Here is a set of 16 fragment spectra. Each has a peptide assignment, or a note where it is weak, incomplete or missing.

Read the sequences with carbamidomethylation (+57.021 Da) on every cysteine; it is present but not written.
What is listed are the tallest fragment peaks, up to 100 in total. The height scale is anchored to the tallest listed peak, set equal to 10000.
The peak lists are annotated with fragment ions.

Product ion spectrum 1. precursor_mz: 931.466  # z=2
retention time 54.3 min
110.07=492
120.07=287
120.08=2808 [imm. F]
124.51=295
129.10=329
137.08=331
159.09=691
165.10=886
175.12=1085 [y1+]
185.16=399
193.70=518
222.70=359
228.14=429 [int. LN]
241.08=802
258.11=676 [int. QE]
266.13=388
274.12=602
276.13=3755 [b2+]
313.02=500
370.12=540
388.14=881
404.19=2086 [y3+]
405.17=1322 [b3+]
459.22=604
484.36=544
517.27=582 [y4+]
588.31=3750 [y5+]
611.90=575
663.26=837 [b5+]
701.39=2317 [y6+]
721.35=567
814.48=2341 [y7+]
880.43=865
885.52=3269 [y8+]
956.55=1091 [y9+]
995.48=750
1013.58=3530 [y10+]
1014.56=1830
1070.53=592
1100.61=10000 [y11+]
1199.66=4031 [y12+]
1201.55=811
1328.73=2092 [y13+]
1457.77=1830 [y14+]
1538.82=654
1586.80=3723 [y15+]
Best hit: FQEEEVSGAALLALNDR - 99%
Molecular formula: C80H128N22O29
Theoretical neutral mass: 1860.9218 Da
Cleavages seen: 14 of 16

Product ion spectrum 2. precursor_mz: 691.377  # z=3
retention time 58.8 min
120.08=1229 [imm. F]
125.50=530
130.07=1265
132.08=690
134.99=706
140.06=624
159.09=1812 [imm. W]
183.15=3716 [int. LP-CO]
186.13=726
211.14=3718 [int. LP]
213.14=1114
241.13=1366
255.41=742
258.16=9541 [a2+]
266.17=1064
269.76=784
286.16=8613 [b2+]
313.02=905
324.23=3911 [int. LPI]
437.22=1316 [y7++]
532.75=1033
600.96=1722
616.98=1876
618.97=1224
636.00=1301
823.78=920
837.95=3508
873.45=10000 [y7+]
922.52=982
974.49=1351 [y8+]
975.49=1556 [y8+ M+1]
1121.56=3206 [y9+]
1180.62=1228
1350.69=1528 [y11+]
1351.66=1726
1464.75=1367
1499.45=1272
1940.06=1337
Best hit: WVLPILTQFTPYLGHMR - 90%
Molecular formula: C100H150N24O22S
Theoretical neutral mass: 2071.1077 Da
Cleavages seen: 5 of 16

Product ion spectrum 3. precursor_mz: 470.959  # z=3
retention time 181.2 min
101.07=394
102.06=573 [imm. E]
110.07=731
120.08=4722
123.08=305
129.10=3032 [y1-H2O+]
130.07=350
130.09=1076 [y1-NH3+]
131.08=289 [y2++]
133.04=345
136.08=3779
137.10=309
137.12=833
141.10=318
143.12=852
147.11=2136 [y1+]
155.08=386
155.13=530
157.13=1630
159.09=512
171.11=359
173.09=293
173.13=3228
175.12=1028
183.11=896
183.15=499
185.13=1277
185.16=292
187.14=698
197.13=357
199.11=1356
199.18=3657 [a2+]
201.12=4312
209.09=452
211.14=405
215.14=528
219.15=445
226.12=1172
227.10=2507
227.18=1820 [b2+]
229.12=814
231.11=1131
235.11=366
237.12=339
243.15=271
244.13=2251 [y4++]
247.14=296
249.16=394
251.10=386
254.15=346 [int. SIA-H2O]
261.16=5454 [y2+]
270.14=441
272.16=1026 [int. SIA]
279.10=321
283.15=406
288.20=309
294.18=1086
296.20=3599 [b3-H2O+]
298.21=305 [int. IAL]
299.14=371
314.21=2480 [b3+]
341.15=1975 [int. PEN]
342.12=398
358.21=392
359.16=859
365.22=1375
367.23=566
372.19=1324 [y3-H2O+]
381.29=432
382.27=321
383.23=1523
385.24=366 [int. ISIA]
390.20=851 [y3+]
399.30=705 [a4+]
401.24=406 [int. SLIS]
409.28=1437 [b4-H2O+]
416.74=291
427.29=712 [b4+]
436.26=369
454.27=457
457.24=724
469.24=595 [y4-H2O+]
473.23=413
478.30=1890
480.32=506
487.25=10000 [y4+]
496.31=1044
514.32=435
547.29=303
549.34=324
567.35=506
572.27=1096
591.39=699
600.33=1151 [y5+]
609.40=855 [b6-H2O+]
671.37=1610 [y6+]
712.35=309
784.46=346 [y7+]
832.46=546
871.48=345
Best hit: LLSLISIALPENK - 99%
Molecular formula: C65H115N15O19
Theoretical neutral mass: 1409.8494 Da
Cleavages seen: 10 of 12

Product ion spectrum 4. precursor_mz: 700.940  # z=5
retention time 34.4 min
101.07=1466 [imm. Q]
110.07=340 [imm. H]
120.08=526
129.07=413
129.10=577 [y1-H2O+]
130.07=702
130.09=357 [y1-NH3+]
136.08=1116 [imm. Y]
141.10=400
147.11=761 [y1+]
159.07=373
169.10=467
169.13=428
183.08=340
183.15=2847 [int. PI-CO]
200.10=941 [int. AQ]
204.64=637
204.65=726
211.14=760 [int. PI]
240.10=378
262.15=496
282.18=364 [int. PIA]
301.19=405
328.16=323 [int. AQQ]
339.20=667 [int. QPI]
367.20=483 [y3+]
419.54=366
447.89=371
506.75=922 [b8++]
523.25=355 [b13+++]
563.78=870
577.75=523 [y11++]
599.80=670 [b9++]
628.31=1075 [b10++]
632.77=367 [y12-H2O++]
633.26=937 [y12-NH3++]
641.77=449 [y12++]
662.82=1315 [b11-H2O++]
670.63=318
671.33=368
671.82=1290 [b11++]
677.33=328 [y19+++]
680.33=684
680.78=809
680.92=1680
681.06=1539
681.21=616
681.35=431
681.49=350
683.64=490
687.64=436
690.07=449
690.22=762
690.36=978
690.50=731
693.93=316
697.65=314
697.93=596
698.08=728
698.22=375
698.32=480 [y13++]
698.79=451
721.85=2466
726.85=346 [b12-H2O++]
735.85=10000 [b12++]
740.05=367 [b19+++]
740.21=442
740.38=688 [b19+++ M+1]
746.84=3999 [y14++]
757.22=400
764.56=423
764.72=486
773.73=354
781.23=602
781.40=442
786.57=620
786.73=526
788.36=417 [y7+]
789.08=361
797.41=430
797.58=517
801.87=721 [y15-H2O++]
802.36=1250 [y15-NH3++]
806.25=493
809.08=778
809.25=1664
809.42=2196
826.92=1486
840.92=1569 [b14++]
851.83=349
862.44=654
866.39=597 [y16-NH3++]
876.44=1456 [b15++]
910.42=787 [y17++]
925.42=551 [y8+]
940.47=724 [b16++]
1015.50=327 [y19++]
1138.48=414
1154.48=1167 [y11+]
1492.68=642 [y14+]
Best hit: RRQTNNQNWGSQPIAQQPLQGGDHSGNYGYK at M+1 - 90%
Molecular formula: C148H223N51O49
Theoretical neutral mass: 3498.6526 Da
Cleavages seen: 17 of 30

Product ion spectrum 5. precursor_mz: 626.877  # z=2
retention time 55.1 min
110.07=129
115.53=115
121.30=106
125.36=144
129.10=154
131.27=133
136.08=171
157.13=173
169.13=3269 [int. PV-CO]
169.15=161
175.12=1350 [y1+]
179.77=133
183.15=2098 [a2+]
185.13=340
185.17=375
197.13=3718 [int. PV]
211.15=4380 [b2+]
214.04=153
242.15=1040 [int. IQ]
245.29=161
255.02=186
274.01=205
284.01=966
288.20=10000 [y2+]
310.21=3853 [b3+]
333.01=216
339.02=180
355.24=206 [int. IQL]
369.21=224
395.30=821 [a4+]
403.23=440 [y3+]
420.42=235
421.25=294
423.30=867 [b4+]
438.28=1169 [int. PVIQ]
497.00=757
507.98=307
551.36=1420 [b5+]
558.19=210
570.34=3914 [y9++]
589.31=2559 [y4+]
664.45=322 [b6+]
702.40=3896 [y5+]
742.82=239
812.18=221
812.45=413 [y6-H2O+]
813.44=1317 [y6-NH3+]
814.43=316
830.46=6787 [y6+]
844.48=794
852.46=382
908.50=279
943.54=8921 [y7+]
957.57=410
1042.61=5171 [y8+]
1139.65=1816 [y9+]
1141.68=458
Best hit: LPVIQLWDLR - 99%
Molecular formula: C60H97N15O14
Theoretical neutral mass: 1251.7339 Da
Cleavages seen: 9 of 9

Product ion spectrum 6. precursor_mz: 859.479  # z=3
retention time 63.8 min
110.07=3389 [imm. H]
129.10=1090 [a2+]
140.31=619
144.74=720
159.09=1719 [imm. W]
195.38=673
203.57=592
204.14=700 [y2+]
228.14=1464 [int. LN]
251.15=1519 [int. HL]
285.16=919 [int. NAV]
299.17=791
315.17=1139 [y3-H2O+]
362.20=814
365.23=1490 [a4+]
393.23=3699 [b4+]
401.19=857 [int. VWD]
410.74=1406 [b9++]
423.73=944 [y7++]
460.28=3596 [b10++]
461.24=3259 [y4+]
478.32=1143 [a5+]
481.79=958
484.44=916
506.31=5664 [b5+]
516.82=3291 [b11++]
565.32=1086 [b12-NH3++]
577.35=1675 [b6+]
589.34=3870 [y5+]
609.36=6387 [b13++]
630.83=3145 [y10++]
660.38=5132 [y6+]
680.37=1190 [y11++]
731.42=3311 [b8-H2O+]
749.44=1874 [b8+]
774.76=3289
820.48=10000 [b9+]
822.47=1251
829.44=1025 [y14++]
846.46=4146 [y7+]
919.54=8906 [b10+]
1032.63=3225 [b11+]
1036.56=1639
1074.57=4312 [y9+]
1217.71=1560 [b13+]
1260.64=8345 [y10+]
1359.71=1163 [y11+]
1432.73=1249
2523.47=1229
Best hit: GVVHLATAAVLNAVWDLWAKQEGK - 99%
Molecular formula: C119H186N32O32
Theoretical neutral mass: 2575.3911 Da
Cleavages seen: 15 of 23

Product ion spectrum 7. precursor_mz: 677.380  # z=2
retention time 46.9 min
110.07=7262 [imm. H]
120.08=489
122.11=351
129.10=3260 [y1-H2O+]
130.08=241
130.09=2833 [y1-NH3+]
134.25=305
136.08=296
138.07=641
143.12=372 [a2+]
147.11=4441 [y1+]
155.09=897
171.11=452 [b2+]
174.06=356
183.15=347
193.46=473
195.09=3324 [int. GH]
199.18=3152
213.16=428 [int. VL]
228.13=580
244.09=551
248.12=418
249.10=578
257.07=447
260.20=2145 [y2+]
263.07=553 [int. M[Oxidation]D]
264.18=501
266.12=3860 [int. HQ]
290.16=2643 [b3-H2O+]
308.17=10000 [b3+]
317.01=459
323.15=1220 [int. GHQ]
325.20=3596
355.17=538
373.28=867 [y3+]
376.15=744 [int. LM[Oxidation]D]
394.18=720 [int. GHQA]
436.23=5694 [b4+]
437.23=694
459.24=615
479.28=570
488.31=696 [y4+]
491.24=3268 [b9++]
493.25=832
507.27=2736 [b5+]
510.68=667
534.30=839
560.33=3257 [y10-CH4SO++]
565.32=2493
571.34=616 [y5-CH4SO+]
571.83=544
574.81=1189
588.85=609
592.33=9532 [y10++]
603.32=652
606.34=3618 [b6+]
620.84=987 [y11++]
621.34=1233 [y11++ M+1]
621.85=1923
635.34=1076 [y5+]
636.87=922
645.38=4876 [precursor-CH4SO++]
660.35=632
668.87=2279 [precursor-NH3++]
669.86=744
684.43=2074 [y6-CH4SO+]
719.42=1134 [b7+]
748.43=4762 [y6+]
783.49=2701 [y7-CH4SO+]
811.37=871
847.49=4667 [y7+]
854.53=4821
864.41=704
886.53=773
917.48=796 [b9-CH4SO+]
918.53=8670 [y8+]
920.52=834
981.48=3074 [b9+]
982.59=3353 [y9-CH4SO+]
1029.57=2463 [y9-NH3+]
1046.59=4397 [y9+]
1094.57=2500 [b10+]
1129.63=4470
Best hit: IGHQAVLM[Oxidation]DLIK - 99%
Molecular formula: C60H104N16O17S
Theoretical neutral mass: 1352.7486 Da
Cleavages seen: 11 of 11

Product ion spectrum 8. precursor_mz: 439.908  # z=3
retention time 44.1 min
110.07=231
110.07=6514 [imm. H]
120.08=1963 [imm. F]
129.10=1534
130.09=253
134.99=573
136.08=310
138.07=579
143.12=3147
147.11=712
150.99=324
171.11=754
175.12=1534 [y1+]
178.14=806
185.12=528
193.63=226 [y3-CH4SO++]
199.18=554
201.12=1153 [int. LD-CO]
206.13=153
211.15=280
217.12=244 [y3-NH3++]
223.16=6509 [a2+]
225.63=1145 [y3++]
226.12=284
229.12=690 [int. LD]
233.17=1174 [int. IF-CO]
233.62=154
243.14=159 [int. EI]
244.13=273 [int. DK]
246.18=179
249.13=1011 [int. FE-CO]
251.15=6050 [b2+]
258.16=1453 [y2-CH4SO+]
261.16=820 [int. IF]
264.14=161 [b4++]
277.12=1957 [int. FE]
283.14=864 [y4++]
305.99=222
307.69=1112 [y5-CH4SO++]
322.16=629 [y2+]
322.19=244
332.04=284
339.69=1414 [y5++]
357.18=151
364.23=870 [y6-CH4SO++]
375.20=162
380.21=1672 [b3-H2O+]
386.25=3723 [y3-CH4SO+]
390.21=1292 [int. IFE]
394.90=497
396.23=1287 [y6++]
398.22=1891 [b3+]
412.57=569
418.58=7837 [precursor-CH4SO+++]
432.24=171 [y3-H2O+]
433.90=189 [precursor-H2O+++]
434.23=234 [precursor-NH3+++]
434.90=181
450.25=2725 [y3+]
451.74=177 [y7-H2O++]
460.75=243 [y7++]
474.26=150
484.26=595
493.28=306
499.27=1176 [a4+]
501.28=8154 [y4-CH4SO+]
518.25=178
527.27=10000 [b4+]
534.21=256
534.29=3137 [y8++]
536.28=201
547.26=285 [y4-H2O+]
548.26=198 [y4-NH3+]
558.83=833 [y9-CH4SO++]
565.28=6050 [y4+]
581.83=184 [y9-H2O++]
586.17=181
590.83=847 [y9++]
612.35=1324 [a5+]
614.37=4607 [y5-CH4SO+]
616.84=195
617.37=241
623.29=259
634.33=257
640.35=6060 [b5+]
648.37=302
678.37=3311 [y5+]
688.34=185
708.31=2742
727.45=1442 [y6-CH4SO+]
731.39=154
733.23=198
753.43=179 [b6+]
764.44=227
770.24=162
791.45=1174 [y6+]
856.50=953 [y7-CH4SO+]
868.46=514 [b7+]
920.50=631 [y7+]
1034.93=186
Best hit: HIFEILDKM[Oxidation]R - 99%
Molecular formula: C59H96N16O16S
Theoretical neutral mass: 1316.6911 Da
Cleavages seen: 9 of 9

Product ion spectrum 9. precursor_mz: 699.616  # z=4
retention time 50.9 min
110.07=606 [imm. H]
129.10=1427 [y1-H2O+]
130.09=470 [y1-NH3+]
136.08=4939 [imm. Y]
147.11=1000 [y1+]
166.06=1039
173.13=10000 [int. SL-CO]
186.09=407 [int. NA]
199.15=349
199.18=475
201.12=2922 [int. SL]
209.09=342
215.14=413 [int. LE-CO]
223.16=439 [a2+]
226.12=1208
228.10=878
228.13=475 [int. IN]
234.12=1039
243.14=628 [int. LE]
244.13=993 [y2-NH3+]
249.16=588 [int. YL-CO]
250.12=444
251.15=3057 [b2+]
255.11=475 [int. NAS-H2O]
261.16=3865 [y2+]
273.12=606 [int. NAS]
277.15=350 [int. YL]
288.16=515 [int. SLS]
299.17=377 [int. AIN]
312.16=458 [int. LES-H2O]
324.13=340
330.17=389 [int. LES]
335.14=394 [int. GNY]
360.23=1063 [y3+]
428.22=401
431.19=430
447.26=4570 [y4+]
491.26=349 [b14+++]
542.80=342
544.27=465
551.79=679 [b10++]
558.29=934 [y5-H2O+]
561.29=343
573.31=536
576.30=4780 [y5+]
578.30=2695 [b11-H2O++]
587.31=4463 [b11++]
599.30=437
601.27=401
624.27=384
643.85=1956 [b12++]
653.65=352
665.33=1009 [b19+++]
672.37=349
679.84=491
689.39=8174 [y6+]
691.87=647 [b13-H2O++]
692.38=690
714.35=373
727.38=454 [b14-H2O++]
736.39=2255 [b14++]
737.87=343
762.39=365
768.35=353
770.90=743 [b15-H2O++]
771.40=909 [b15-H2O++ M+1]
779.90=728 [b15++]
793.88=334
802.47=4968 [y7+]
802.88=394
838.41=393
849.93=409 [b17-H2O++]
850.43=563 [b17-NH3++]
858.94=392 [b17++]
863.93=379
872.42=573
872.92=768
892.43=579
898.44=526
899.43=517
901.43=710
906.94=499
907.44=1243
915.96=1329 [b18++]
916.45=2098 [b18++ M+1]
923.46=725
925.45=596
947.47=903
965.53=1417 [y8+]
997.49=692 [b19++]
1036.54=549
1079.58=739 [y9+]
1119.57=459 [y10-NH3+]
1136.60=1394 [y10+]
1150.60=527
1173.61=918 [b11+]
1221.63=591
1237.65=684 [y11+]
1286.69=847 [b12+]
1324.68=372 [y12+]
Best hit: IHSSFRSLSSAINASTGNYLLESVNK - 99%
Molecular formula: C121H195N35O41
Theoretical neutral mass: 2794.4250 Da
Cleavages seen: 16 of 25

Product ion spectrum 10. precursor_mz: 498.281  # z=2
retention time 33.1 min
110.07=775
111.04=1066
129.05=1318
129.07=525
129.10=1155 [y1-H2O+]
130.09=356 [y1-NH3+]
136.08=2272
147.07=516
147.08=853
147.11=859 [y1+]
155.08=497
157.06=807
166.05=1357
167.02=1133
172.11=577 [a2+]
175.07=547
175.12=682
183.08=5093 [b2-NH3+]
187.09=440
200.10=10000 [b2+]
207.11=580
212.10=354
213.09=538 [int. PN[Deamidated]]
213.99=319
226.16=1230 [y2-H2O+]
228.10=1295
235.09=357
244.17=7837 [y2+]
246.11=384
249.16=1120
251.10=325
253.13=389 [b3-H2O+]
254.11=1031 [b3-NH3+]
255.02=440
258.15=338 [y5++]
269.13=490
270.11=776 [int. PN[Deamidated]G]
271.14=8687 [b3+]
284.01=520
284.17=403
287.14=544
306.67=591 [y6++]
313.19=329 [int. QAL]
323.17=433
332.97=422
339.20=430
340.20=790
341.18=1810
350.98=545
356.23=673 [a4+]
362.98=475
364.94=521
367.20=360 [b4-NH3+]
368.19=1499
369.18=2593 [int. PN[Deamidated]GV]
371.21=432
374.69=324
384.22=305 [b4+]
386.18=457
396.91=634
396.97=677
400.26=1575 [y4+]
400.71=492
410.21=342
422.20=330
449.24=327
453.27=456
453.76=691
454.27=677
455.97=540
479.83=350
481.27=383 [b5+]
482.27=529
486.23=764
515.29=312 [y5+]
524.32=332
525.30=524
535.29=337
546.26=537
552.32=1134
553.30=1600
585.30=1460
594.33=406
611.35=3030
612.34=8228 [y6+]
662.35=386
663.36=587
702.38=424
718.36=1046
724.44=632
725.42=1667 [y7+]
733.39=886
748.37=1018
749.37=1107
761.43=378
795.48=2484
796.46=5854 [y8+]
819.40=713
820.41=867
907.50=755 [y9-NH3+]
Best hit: AQALPN[Deamidated]GVPK - 99%
Molecular formula: C44H74N12O14
Theoretical neutral mass: 994.5447 Da
Cleavages seen: 7 of 9

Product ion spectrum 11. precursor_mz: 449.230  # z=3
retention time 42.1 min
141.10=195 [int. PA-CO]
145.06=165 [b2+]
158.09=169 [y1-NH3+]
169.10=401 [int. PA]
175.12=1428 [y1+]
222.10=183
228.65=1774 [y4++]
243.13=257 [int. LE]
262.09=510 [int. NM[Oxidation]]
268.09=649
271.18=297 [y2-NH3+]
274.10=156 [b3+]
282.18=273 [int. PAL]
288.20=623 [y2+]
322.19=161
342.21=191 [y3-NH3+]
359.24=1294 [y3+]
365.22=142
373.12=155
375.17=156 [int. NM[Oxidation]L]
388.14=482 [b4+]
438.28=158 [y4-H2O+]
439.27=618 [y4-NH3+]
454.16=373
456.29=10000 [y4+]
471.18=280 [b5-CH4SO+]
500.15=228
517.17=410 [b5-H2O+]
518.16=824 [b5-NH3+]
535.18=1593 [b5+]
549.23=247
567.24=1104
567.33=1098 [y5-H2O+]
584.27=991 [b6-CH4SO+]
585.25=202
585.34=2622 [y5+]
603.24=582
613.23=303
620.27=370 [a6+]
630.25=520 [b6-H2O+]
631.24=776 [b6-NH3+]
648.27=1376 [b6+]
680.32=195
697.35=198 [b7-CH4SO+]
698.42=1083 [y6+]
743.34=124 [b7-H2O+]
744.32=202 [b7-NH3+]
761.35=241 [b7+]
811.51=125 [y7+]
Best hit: SGENM[Oxidation]LLEPALR - 99%
Molecular formula: C56H96N16O20S
Theoretical neutral mass: 1344.6708 Da
Cleavages seen: 10 of 11

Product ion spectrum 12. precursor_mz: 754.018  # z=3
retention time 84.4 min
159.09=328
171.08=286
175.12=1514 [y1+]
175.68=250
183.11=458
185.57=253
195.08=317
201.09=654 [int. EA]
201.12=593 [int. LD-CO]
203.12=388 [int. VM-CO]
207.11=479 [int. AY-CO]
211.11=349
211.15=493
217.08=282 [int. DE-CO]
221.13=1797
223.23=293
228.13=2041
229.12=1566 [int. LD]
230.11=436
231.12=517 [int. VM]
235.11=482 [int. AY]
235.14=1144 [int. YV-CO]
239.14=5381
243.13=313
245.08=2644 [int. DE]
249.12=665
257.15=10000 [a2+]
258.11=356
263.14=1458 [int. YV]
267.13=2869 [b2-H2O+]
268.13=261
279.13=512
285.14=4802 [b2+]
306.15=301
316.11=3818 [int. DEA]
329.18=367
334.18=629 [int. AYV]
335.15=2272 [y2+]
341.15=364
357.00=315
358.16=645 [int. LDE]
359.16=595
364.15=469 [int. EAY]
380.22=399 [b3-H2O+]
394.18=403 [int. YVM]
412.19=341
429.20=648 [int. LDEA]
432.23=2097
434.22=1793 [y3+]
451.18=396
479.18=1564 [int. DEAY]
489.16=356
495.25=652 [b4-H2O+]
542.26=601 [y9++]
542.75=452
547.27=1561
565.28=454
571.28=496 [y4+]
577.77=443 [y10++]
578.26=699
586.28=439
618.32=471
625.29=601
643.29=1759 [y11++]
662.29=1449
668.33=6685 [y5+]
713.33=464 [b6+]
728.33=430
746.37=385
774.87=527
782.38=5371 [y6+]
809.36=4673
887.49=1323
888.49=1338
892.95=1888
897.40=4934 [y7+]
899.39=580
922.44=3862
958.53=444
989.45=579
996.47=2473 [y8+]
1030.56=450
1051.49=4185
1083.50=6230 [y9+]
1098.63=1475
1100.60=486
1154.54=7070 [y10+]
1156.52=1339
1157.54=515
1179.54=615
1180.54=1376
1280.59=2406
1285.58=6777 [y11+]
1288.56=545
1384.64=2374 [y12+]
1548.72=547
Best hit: [Acetyl]-EILDEAYVMASVDNPHVCR - 99%
Molecular formula: C96H150N26O33S2
Theoretical neutral mass: 2259.0300 Da
Cleavages seen: 14 of 18

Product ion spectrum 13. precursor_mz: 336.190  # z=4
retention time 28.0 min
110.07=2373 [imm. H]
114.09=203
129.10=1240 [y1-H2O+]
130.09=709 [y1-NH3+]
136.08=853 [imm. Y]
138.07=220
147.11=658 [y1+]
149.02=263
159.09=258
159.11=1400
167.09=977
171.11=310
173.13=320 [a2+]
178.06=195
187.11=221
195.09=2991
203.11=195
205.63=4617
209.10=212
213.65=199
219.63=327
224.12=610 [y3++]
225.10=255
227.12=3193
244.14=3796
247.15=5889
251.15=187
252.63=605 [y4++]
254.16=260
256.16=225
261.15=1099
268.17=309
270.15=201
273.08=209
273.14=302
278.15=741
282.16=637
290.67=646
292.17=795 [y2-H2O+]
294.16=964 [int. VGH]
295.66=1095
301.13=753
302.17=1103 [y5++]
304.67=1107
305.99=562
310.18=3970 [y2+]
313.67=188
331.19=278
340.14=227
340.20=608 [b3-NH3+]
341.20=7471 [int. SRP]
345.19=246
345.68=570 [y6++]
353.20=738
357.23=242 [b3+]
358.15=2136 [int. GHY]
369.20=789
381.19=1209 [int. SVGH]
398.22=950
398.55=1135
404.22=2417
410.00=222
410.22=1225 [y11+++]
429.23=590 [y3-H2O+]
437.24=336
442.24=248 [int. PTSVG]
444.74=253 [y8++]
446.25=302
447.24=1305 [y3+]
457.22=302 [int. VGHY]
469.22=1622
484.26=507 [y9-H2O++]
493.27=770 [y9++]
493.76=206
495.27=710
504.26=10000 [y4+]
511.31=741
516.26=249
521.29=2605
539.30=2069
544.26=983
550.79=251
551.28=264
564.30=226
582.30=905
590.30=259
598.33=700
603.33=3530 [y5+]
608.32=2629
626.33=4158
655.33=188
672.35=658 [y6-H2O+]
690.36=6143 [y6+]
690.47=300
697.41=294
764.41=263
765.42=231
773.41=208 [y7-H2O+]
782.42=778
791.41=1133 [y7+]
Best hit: ISRPPTSVGHYK - 99%
Molecular formula: C60H96N18O17
Theoretical neutral mass: 1340.7201 Da
Cleavages seen: 10 of 11

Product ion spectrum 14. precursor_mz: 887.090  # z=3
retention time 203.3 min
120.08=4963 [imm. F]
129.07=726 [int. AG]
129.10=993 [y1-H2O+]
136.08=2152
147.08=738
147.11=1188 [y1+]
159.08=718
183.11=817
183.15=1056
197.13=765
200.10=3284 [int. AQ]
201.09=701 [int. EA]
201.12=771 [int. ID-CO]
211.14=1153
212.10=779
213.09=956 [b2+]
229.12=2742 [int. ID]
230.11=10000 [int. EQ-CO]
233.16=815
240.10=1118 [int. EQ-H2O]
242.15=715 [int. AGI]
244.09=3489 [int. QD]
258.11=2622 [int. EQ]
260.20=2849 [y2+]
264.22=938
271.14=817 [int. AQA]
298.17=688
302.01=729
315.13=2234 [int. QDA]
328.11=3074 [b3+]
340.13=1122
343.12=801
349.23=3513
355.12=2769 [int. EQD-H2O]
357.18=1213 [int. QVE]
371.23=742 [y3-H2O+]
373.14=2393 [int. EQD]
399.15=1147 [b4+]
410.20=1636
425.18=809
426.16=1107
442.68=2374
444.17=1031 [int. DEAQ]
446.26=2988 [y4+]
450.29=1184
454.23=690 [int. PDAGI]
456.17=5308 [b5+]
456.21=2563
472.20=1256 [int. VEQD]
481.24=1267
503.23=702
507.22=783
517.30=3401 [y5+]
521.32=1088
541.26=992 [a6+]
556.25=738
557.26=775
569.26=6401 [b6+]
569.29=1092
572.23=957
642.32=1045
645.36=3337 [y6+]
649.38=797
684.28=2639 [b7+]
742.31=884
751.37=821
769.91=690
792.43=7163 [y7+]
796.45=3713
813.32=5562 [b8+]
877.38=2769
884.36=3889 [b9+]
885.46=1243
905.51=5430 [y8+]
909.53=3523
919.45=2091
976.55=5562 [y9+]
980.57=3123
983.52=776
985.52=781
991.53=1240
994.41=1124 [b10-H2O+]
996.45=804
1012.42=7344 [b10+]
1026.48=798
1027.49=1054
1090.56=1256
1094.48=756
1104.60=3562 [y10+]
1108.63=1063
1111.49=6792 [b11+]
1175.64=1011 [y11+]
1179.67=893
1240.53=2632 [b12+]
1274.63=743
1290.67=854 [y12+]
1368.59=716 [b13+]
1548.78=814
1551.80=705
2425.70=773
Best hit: DPDAGIDEAQVEQDAQALFQAGELK at M+1 - 90%
Molecular formula: C113H176N30O44
Theoretical neutral mass: 2657.2457 Da
Cleavages seen: 22 of 24

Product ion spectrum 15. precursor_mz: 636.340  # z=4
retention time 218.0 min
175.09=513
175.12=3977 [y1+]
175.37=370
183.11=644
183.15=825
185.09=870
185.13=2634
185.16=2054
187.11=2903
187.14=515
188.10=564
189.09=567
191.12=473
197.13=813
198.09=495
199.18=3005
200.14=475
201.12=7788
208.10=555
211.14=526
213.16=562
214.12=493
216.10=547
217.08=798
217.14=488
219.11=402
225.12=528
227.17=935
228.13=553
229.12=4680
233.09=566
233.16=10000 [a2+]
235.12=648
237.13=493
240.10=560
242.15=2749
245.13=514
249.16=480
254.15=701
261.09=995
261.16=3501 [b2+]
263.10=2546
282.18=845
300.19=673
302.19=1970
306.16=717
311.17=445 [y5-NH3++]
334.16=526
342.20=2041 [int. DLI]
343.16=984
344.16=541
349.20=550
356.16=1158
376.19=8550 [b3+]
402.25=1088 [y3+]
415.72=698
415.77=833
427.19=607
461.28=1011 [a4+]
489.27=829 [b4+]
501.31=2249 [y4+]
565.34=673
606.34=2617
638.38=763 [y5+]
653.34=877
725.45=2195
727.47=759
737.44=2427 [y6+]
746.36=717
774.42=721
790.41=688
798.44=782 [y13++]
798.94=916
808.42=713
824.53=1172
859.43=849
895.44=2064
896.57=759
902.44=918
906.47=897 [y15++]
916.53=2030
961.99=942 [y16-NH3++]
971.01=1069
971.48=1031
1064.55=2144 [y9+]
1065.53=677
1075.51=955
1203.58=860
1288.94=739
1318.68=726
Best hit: LFDLIQSELYVRPDDVHVNIR at M+1 - 45%; alternatively LFDLIQ[Deamidated]SELYVRPDDVHVNIR - 45%
Either deamidation, or the instrument picked a heavier isotope.

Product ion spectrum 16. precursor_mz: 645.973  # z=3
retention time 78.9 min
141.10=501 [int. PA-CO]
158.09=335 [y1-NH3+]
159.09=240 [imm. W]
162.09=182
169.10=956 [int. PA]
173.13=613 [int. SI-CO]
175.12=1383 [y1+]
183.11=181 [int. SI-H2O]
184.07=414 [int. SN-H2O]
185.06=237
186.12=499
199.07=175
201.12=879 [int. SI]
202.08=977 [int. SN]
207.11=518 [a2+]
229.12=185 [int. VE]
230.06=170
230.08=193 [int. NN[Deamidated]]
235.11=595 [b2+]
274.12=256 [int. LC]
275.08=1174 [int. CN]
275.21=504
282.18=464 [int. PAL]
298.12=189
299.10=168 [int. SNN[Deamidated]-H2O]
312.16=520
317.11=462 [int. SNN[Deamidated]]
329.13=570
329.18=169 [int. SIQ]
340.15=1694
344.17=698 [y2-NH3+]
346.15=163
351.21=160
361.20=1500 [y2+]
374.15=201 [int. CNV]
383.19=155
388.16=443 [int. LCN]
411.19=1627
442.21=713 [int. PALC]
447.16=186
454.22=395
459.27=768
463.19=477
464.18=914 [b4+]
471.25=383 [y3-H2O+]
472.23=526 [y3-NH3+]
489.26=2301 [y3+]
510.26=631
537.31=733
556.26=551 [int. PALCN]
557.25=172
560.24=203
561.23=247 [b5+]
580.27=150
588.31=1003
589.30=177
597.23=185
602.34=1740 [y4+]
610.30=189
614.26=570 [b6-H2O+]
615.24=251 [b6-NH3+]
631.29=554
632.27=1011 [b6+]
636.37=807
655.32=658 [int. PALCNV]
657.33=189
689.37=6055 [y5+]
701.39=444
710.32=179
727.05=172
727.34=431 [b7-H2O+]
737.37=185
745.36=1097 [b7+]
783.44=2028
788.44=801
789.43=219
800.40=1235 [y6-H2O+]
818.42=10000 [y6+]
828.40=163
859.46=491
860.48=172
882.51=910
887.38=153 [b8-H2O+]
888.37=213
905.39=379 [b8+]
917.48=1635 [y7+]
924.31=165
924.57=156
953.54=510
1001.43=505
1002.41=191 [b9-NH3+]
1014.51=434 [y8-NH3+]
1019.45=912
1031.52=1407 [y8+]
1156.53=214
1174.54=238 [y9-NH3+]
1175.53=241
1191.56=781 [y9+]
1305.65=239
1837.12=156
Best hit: FSNN[Deamidated]PALCNVESIQWR - 55%; alternatively FSN[Deamidated]NPALCNVESIQWR - 40%
The fragments leave the site open.

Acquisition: Origin (species): Homo sapiens. The sample was digested using trypsin. The fragments were produced by HCD.